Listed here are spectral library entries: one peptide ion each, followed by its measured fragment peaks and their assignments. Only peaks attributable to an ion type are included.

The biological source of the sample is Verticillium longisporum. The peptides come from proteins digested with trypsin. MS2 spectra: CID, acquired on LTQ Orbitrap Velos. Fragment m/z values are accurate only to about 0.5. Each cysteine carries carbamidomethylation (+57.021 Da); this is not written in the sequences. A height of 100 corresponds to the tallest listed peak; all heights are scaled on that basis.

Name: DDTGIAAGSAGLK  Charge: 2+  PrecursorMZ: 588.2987
picco 674.5 int. 100 [y8]
picco 579.4 int. 58 [prec-H2O²⁺]
picco 502.3 int. 49 [b5]
picco 532.4 int. 48 [y6]
picco 603.5 int. 39 [y7]
picco 644.3 int. 34 [b7]
picco 573.2 int. 23 [b6]
picco 484.2 int. 14 [b5-H2O]
picco 1029.5 int. 13 [b12]
picco 626.2 int. 13 [b7-H2O]
picco 844.5 int. 12 [y10]
picco 787.6 int. 10 [y9]
picco 474.3 int. 8 [a5]
picco 475.4 int. 8 [y5]
picco 473.3 int. 8 [y11²⁺]
picco 701.3 int. 7 [b8]
picco 388.4 int. 7 [y4]
picco 317.3 int. 6 [y3]
picco 555.3 int. 6 [b6-H2O]
picco 389.1 int. 5 [b4]
picco 859.4 int. 5 [b10]
picco 371.1 int. 4 [b4-H2O]
picco 841.3 int. 4 [b10-H2O]
picco 464.5 int. 4 [y11-H2O²⁺]
picco 332.2 int. 3 [b3]
picco 788.6 int. 3 [y9 13C]
picco 945.6 int. 3 [y11]
picco 916.4 int. 2 [b11]
picco 231.1 int. 1 [b2]
P(correct): 99%

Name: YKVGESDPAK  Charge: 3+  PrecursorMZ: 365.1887
picco 315.3 int. 100 [y3]
picco 390.3 int. 91 [b7²⁺]
picco 381.3 int. 43 [b7-H2O²⁺]
picco 401.9 int. 35 [y8²⁺]
picco 275.2 int. 22 [b2-NH3]
picco 259.3 int. 19 [y5²⁺]
picco 332.8 int. 18 [b6²⁺]
picco 129.2 int. 14 [y1-H2O]
picco 292.2 int. 12 [b2]
picco 430.4 int. 8 [y4 or b4-H2O]
picco 136.1 int. 8 [immonium Y]
picco 577.4 int. 5 [b5]
picco 703.3 int. 4 [y7]
P(correct): 99%

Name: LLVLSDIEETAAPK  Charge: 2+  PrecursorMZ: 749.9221
picco 1060.5 int. 100 [y10]
picco 1255.7 int. 89 [b12]
picco 1184.5 int. 65 [b11]
picco 244.2 int. 45 [y2]
picco 636.9 int. 43 [y12²⁺]
picco 1173.6 int. 39 [y11]
picco 1272.6 int. 34 [y12]
picco 973.6 int. 33 [y9]
picco 315.2 int. 32 [y3]
picco 616.1 int. 31 [y6]
picco 487.2 int. 30 [y5]
picco 883.5 int. 20 [b8]
picco 740.9 int. 20 [prec-H2O²⁺]
picco 858.4 int. 19 [y8]
picco 736.5 int. 18 [b7-H2O]
picco 1113.4 int. 16 [b10]
picco 326.0 int. 16 [b3]
picco 386.4 int. 15 [y4]
picco 1012.5 int. 12 [b9]
picco 439.2 int. 11 [b4]
picco 411.4 int. 9 [a4]
picco 488.4 int. 9 [y5 13C]
P(correct): 99%

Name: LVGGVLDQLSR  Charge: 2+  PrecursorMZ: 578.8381
picco 944.5 int. 100 [y9]
picco 731.5 int. 98 [y6]
picco 618.4 int. 44 [y5]
picco 569.9 int. 30 [prec-H2O²⁺]
picco 878.4 int. 26 [b9-NH3]
picco 426.2 int. 15 [b5]
picco 503.5 int. 12 [y4]
picco 895.4 int. 12 [b9]
picco 327.1 int. 12 [b4]
picco 879.6 int. 11 [b9-NH3 13C]
picco 472.8 int. 10 [y9²⁺]
picco 262.3 int. 10 [y2]
picco 213.1 int. 9 [b2]
picco 299.1 int. 9 [a4]
picco 539.5 int. 8 [b6]
picco 945.5 int. 7 [y9 13C]
picco 185.1 int. 6 [a2]
picco 887.4 int. 6 [y8]
picco 830.6 int. 6 [y7]
picco 982.6 int. 6 [b10]
picco 732.5 int. 5 [y6 13C]
picco 270.1 int. 5 [b3]
P(correct): 99%

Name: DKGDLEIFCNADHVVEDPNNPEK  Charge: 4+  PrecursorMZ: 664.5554
picco 979.6 int. 100 [b17²⁺]
picco 857.4 int. 91 [b15²⁺]
picco 349.9 int. 80 [y6²⁺]
picco 922.4 int. 75 [b16²⁺]
picco 943.2 int. 72 [y16²⁺]
picco 942.4 int. 53 [y8]
picco 698.4 int. 41 [y6]
picco 807.8 int. 32 [b14²⁺]
picco 526.8 int. 30 [y14³⁺]
picco 869.7 int. 29 [y15²⁺]
picco 601.5 int. 29 [y5]
picco 697.3 int. 21 [y12²⁺]
picco 699.5 int. 21 [y6 13C]
picco 630.4 int. 19 [a6 or y11-H2O²⁺]
picco 690.0 int. 18 [b12²⁺]
picco 918.5 int. 17 [b8]
picco 789.7 int. 17 [y14²⁺]
picco 399.2 int. 15 [b4-NH3]
picco 597.1 int. 15 [b10²⁺]
picco 407.5 int. 11 [y7²⁺]
picco 459.9 int. 11 [b8²⁺]
P(correct): 99%